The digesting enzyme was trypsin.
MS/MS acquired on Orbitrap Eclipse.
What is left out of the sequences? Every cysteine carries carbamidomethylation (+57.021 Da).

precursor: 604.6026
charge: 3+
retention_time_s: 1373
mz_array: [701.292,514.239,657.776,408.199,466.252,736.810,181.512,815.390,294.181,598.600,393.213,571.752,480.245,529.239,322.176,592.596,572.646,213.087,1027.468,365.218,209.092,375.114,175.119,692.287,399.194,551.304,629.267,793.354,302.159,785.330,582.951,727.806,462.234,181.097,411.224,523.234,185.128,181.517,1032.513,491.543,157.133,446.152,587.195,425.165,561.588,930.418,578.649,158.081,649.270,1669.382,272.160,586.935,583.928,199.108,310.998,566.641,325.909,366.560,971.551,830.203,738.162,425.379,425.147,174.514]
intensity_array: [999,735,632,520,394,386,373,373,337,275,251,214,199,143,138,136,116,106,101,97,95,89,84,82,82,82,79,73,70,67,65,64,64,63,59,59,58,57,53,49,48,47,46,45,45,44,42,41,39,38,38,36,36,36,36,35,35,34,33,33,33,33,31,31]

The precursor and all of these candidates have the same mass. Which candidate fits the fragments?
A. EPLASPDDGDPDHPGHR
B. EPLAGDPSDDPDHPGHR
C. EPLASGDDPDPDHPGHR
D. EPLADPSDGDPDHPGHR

EPLASGDDPDPDHPGHR (C). Matched b and y ions per candidate: 11 for A, 11 for B, 16 for C and 10 for D.

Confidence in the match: secure, 99%
Explained peaks: y1 = 175.119, y4 = 466.252, y5²⁺ = 302.159, y7 = 815.390, y7²⁺ = 408.199, y8 = 930.418, y9 = 1027.468, y9²⁺ = 514.239, y10²⁺ = 571.752, y11²⁺ = 629.267, y12²⁺ = 657.776, y13²⁺ = 701.292, y14²⁺ = 736.810, y14³⁺ = 491.543, y15²⁺ = 793.354, y15³⁺ = 529.239, y16³⁺ = 561.588, b4 = 411.224, b8 = 785.330, y7-H2O²⁺ = 399.194, y13-H2O²⁺ = 692.287, y14-H2O²⁺ = 727.806, b2-H2O = 209.092, b3-H2O = 322.176, b4-H2O = 393.213, b5-H2O = 480.245, a2 = 199.108, precursor-H2O³⁺ = 598.600, internal LA-CO = 157.133, internal LA = 185.128, internal DP = 213.087, internal LAS = 272.160, internal SGDD = 375.114, internal DPDP = 425.165